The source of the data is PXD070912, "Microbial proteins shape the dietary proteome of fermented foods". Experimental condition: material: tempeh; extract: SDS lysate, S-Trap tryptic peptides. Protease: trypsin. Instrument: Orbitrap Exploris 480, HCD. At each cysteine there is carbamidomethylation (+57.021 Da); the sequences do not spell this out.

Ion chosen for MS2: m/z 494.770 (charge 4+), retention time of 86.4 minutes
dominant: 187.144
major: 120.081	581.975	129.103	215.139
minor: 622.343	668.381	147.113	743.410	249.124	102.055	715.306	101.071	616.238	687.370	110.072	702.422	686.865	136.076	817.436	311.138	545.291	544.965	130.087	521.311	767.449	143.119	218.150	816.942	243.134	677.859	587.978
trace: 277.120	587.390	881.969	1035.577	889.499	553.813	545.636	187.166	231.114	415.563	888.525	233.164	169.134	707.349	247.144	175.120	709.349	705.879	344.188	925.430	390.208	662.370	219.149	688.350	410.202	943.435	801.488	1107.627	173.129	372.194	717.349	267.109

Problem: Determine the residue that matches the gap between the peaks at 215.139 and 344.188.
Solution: The residue mass of glutamate (E) is 129.043, which matches the gap of 129.049.

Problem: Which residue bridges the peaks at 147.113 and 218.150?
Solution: The residue mass of alanine (A) is 71.037, which matches the gap of 71.037.

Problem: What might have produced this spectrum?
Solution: TLEFLEHAFSVDKQIAK
Certainty: near certain

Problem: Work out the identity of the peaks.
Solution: 101.071 immonium Q, 102.055 immonium E, 110.072 immonium H, 120.081 immonium F, 129.103 y1-18, 130.087 y1-17, 147.113 y1, 187.144 a2, 215.139 b2, 218.150 y2, 243.134 LE internal, 249.124 EF-28 internal, 267.109 EH internal, 277.120 EF internal, 344.188 b3, 544.965 y14(3+), 553.813 y10(2+), 587.390 y5, 587.978 y15(3+), 622.343 y11(2+), 677.859 y12-18(2+), 686.865 y12(2+), 687.370 y12(2+) 13C, 702.422 y6, 743.410 y13(2+), 801.488 y7, 816.942 y14(2+), 888.525 y8, 1035.577 y9